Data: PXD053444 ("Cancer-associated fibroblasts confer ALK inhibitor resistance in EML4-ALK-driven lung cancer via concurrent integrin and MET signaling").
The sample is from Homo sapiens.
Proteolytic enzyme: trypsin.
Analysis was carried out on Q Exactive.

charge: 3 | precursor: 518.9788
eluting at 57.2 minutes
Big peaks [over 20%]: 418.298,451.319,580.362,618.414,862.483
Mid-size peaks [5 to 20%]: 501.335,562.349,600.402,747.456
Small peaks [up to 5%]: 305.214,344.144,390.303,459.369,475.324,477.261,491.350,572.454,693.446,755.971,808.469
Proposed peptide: (tmtpro)-LTVEDLEK(tmtpro), 0.99
Molecular formula: C57[13C]14H121N11[15N]4O22
Mass error: -1.0 ppm
Intensity explained: 95%
Backbone bonds with an ion: 6 of 7
Species: Homo sapiens
Fragment assignments: 862.483 is b5; 451.319 is y1; 580.362 is y2; 618.414 is b3; 418.298 is b1; 501.335 is b2-H2O; 747.456 is b4; 562.349 is y2-H2O; 600.402 is b3-H2O; 305.214 is whole tag; 808.469 is y4; 344.144 is internal VED; 693.446 is y3; 491.350 is a2; 390.303 is a1